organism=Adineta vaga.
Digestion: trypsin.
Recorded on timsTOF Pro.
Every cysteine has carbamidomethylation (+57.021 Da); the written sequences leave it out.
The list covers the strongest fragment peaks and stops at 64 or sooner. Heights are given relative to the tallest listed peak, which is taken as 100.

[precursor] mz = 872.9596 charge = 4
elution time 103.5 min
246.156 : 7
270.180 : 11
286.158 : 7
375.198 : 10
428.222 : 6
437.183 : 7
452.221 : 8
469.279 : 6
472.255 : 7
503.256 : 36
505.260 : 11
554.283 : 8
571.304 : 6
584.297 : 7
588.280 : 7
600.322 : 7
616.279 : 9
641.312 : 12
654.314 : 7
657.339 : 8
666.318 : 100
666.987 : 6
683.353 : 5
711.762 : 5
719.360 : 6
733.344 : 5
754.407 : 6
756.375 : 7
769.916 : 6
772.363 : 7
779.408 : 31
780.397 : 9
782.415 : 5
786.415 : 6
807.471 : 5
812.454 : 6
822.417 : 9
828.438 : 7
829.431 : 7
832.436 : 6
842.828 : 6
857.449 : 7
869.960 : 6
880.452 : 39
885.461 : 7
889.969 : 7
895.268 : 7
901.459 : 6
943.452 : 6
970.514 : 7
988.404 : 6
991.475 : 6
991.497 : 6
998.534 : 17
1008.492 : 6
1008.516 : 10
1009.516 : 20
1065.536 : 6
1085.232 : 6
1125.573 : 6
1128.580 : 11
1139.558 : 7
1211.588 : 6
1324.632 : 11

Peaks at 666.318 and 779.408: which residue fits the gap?
Between the peaks lies a gap of 113.090, matching leucine or isoleucine (L/I), for which the residue mass is 113.084.

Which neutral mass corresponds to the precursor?
Taking the proton mass 1.00728 off the m/z and then multiplying by 4 gives 3487.809 Da.

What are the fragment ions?
246.156 (y2 +AR) | 375.198 (y3 +E) | 503.256 (y5 +GA) | 666.318 (y6 +Y) | 779.408 (y7 +I) | 880.452 (y8 +T) | 1008.516 (y9 +Q) | 1139.558 (y10 +M) | 1324.632 (y12 +NA) | 719.360 (y13++ +L) | 832.436 (y15++ +LL) | 270.180 (b3 +GVI) | 657.339 (b6 +WNS) | 772.363 (b7 +D) | 885.461 (b8 +L) | 998.534 (b9 +I) | 428.222 (y4-H2O) | 991.475 (y9-NH3) | 654.314 (y12-NH3++) | 1065.536 (y19-H2O++) | 1211.588 (b11-NH3) | 857.449 (a8) | 469.279 (internal LQNL)

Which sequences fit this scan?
{"GVIWNSDLIETLELQNLLLNAMQTIYGAEAR": "very high"}

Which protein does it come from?
Succinate dehydrogenase [ubiquinone] flavoprotein subunit, mitochondrial (EDS130_LOCUS12588, A0A814DMV3, Adineta ricciae), residues 554 to 584.

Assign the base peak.
The annotation at m/z 666.318 is y6, which stands for the last 6 residues (YGAEAR), charge 1+.

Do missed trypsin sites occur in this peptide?
There are none.